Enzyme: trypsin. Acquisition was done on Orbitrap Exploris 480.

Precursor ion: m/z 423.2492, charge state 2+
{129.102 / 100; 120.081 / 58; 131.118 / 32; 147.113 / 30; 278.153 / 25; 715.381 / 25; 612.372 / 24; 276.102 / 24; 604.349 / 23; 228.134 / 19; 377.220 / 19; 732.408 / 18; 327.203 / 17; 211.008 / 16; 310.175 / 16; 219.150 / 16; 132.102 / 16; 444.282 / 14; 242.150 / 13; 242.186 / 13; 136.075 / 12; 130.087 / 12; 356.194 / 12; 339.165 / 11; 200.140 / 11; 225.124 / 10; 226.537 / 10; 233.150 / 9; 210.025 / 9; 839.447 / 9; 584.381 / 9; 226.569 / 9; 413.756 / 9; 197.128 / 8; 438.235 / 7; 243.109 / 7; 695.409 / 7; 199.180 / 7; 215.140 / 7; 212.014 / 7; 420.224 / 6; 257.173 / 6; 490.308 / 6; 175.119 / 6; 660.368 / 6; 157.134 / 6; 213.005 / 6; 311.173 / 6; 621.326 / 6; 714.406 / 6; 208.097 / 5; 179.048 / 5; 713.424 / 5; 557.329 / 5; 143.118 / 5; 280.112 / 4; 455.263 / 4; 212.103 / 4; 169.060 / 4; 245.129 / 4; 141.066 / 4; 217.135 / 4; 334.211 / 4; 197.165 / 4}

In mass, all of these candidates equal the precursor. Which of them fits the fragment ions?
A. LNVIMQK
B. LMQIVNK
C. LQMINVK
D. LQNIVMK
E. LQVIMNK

LQNIVMK, choice D.

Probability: 99%
Annotation:
y1-H2O: 129.102
y1-NH3: 130.087
y1: 147.113
b2-NH3: 225.124
b2: 242.150
y2: 278.153
internal NIV: 327.203
b3-NH3: 339.165
b3: 356.194
y3: 377.220
internal QNIV: 455.263
y4: 490.308
y5: 604.349
y6-NH3: 715.381
y6: 732.408